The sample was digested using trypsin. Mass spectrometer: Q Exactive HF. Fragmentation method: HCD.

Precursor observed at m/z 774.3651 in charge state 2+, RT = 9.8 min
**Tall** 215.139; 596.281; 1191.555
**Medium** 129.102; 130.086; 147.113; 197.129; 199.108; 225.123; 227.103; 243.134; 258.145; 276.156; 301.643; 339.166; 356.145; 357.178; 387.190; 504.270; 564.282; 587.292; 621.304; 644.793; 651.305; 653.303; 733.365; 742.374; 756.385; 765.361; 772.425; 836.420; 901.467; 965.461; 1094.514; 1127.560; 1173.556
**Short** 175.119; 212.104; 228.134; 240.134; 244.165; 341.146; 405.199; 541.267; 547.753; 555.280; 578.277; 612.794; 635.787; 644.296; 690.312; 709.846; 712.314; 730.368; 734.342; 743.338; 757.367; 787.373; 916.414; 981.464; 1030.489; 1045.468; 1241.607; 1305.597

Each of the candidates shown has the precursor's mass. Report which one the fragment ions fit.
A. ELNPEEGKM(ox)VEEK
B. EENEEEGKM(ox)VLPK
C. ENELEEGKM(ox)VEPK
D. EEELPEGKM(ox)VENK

A - ELNPEEGKM(ox)VEEK. The b and y ions that match come to 17 for A, 3 for B, 3 for C and 3 for D.

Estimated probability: 99%
Explained peaks: 129.102 y1-H2O; 130.086 y1-NH3; 147.113 y1; 199.108 int(PE-CO); 212.104 int(NP); 215.139 a2; 225.123 b2-H2O; 227.103 int(PE); 228.134 int(LN); 243.134 b2; 258.145 y2-H2O; 276.156 y2; 339.166 b3-H2O; 341.146 int(NPE); 356.145 int(PEE); 357.178 b3; 387.190 y3-H2O; 405.199 y3; 504.270 y4; 547.753 y9(2+); 564.282 y10-CH4SO(2+); 596.281 y10(2+); 621.304 y11-CH4SO(2+); 644.296 y11-H2O(2+); 644.793 y11-NH3(2+); 651.305 y5; 653.303 y11(2+); 709.846 y12(2+); 712.314 b6; 765.361 precursor-H2O(2+); 772.425 y7-CH4SO; 836.420 y7; 901.467 y8-CH4SO; 965.461 y8; 1094.514 y9; 1127.560 y10-CH4SO; 1173.556 y10-H2O; 1191.555 y10; 1241.607 y11-CH4SO; 1305.597 y11